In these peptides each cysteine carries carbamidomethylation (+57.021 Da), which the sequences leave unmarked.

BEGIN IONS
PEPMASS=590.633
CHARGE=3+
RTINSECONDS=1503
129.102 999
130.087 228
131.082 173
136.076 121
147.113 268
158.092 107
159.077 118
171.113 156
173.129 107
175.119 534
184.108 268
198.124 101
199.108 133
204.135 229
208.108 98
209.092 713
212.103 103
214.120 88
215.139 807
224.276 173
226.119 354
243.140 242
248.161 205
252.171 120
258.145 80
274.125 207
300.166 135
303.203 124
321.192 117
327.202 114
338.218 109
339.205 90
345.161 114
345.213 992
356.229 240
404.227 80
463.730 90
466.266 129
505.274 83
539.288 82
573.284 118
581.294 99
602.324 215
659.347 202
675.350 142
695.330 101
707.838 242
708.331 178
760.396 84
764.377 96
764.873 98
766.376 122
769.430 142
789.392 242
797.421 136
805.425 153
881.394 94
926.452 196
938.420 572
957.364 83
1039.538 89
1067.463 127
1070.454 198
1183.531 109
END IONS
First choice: NKLGGTCLHNGCIPTK - 0.99
Modifications: only the fixed ones
Backbone bonds with an ion: 9 of 15
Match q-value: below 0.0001
Species: Streptomyces peucetius
Residues the ladder does not order: N1-K2, G4-C7, G11-I13
Peak labels:
129.102,y1-H2O
345.213,y3
226.119,b2-NH3
147.113,y1
789.392,y7
707.838,y13++
356.229,b3
130.087,y1-NH3
248.161,y2
926.452,y8
675.350,y6
327.202,y3-H2O
338.218,b3-H2O
198.124,b4-H2O++
764.873,y14++ isotope
764.377,y14++
463.730,y8++
339.205,b3-NH3
1039.538,y9

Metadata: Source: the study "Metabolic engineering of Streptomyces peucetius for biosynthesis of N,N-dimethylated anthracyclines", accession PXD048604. The analysed material came from Streptomyces peucetius subsp. caesius. The proteins had been digested by trypsin. These are HCD spectra acquired on Q Exactive HF.